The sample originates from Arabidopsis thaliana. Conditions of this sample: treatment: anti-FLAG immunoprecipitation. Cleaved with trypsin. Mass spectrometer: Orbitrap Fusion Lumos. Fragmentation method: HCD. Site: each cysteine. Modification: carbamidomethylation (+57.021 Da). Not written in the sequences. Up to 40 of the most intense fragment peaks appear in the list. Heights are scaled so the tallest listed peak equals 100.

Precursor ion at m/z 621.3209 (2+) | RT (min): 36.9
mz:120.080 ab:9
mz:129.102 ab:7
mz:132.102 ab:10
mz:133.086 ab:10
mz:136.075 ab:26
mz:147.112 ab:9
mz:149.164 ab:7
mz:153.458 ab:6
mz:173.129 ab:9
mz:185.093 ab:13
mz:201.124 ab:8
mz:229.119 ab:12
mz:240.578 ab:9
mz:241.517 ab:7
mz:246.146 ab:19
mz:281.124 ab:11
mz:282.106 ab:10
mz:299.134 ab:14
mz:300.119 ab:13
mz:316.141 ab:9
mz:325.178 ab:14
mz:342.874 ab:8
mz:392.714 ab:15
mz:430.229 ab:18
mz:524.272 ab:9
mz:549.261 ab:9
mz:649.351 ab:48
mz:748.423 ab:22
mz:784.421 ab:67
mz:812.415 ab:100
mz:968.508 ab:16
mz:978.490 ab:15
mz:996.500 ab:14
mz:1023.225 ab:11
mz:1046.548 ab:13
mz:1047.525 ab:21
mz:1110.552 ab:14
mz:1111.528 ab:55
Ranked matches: {"VRVFM(+15.99)YPSNI": "fairly high, 90%"}
Modifications: oxidation on M5; Calculated mass: 1240.6274 Da; Error: -0.1 ppm; Matched intensity: 63%; Cleavages seen: 4 of 9; Residues the ladder does not order: V1-M5, P7-S8
Peak annotations:
  132.10 y1+
  246.15 y2+
  430.23 y4+
  649.35 b5+
  325.18 b5++
  812.42 b6+
  996.50 b8+
  1110.55 b9+
  229.12 y2-NH3+
  978.49 b8-H2O+
  1046.55 b9-CH4SO+
  784.42 a6+
  968.51 a8+
  185.09 int PS
  281.12 int PSN-H2O
  299.13 int PSN
  120.08 F immonium
  136.08 Y immonium